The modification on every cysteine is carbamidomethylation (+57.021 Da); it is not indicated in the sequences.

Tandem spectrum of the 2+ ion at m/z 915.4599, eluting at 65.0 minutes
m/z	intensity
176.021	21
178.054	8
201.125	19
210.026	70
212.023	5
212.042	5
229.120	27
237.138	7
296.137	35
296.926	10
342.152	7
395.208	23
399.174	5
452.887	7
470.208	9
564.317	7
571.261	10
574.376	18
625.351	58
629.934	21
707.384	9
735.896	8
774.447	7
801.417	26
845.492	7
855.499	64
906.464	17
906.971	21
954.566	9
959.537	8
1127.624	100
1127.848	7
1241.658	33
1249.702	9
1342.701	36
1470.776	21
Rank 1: EVMGATNPANAAEGTIRK, confident, 99%
Chemical formula: C75H128N24O27S
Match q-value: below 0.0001
Order not shown by the fragments: E1-V2, P8-A9, A12-E13, G14-K18
Identified fragments: a2 at 201.125, b2 at 229.120, b3-H2O at 342.152, b4-H2O at 399.174, b5-H2O at 470.208, y11 2+ at 564.317, b6-H2O at 571.261, y5 at 574.376, y14 2+ at 707.384, y15 2+ at 735.896, y7 at 774.447, y16 2+ at 801.417, y8 at 845.492, parent-H2O 2+ at 906.464, parent-NH3 2+ at 906.971, y9 at 959.537, y11 at 1127.624, y12 at 1241.658, y13 at 1342.701, y15 at 1470.776

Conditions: The enzyme used for digestion was trypsin. The data come from Q Exactive.